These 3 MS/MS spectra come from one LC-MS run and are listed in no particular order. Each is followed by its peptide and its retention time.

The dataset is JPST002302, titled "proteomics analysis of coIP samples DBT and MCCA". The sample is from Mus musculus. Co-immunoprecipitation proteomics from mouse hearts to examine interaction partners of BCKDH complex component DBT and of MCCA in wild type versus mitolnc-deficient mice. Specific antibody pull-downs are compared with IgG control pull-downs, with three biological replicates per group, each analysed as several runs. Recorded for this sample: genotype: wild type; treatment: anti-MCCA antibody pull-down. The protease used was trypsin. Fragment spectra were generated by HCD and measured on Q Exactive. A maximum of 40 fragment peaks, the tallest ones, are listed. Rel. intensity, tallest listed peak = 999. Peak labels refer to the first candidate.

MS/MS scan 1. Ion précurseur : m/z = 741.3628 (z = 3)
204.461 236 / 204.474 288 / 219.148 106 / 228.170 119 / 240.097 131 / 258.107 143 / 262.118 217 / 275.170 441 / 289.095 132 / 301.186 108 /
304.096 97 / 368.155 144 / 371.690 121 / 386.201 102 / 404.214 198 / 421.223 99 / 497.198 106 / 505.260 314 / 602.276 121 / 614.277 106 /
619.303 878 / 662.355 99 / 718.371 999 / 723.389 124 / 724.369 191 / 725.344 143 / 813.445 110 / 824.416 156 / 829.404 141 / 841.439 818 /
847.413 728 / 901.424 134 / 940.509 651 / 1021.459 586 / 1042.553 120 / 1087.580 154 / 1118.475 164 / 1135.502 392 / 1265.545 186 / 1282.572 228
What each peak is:
y3+: 275.170
y4+: 404.214
y5+: 505.260
y6+: 619.303
y7+: 718.371
y8+: 847.413
y9+: 1021.459
y10+: 1135.502
y11+: 1282.572
b2+: 228.170
b6++: 371.690
b7+: 841.439
b7++: 421.223
b8+: 940.509
b9+: 1087.580
y4-H2O+: 386.201
y6-NH3+: 602.276
y8-H2O+: 829.404
y10-NH3+: 1118.475
y11-NH3+: 1265.545
b6-NH3+: 725.344
b7-NH3+: 824.416
b15-NH3++: 901.424
a7+: 813.445
internal EQ-H2O: 240.097
internal EQ: 258.107
internal FN: 262.118
internal NC(+71.04): 289.095
internal C(+71.04)E: 304.096
Candidate peptides: {"VKEQQEVVFNC(+71.04)EVNTEGAK": 0.90}
tR = 16.7 min

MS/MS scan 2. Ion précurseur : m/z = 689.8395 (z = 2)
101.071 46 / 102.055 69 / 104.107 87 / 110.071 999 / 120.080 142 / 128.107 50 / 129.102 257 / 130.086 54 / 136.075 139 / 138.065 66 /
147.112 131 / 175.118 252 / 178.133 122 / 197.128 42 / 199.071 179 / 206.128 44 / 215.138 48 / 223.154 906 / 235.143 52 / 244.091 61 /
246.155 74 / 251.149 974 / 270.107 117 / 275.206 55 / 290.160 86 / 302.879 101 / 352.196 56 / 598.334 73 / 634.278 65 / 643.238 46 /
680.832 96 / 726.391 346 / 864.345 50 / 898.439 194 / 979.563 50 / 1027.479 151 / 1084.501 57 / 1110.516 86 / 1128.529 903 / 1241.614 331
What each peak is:
y1+: 175.118
y4+: 598.334
y5+: 726.391
y7+: 898.439
y8+: 1027.479
y9+: 1128.529
y10+: 1241.614
b2+: 251.149
b3+: 352.196
y9-H2O+: 1110.516
a2+: 223.154
prec-H2O++: 680.832
internal LT-H2O: 197.128
internal LT: 215.138
internal N(+0.98)Q: 244.091
imm(Q): 101.071
imm(E): 102.055
imm(H): 110.071
imm(F): 120.080
imm(Y): 136.075
Candidate peptides: {"HLTEGN(+0.98)QYLFR": 0.95}
tR = 18.4 min

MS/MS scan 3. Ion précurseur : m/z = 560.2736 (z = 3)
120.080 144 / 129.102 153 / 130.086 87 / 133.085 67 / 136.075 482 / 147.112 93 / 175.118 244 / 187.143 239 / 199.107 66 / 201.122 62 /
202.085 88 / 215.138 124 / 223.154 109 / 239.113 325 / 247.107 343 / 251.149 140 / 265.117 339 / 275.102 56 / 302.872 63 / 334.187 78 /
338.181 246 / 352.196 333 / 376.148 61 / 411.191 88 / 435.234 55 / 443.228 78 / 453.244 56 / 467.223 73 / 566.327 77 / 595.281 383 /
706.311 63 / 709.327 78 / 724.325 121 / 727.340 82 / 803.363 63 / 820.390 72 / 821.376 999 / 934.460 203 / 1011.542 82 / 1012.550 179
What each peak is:
y1+: 175.118
y2+: 338.181
y3+: 467.223
y5+: 595.281
y6+: 724.325
y7+: 821.376
y7++: 411.191
y8+: 934.460
y6-H2O+: 706.311
y7-H2O+: 803.363
b2-H2O+: 275.102
b3-H2O+: 376.148
b6-H2O+: 727.340
a2+: 265.117
internal TL-CO: 187.143
internal TL: 215.138
internal HL-CO: 223.154
internal TH: 239.113
internal HL: 251.149
internal LTH-H2O: 334.187
internal LTH: 352.196
internal TLTH: 453.244
imm(Y): 136.075
Candidate peptides: {"EYTLTHLPQ(+0.98)GAEYR": 0.99}
tR = 20.1 min